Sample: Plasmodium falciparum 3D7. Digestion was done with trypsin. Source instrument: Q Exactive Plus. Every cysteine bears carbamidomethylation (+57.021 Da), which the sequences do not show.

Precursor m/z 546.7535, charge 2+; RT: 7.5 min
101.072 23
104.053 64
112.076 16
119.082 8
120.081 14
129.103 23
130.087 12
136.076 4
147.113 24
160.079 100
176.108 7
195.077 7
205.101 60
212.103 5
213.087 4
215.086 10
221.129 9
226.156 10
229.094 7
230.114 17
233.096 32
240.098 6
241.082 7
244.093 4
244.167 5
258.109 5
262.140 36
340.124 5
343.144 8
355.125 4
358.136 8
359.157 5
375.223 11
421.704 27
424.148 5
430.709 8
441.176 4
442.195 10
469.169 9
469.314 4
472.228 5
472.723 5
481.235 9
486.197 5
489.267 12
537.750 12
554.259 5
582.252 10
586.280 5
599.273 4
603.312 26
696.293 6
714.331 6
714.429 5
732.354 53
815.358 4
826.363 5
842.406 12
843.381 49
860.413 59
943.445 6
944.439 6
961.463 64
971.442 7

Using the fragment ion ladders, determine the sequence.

The neutral mass calculated from the precursor m/z 546.7535 and charge 2+ is 1091.492 Da.

The y ladder begins at 19.018 (water plus a proton) and is read from the C-terminus:
y1 147.113: +128.095 = K
y2 262.140: +115.027 = D
y3 375.223: +113.083 = L/I
y4 489.267: +114.044 = N
y5 603.312: +114.045 = N
y6 732.354: +129.042 = E
y7 860.413: +128.059 = Q
y8 961.463: +101.050 = T
Subtracting the last y ion from MH+: 131.04 = M

The matching sequence is MTQENNIDK, which has a calculated mass of 1091.492 Da. Note that the steps do not separate L from I.

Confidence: 0.99
Ion assignments: 147.11 y1; 262.14 y2; 375.22 y3; 489.27 y4; 603.31 y5; 732.35 y6; 860.41 y7; 430.71 y7++; 961.46 y8; 481.24 y8++; 233.10 b2; 129.10 y1-H2O; 130.09 y1-NH3; 586.28 y5-NH3; 842.41 y7-H2O; 843.38 y7-NH3; 421.70 y7-H2O++; 943.45 y8-H2O; 944.44 y8-NH3; 472.23 y8-H2O++; 472.72 y8-NH3++; 215.09 b2-H2O; 343.14 b3-H2O; 205.10 a2; 537.75 p-H2O++; 212.10 int(TQ-H2O); 229.09 int(NN); 230.11 int(TQ); 240.10 int(QE-H2O); 244.09 int(EN); 258.11 int(QE); 340.12 int(ENN-H2O); 358.14 int(ENN); 359.16 int(TQE); 486.20 int(QENN); 101.07 Q immonium; 104.05 M immonium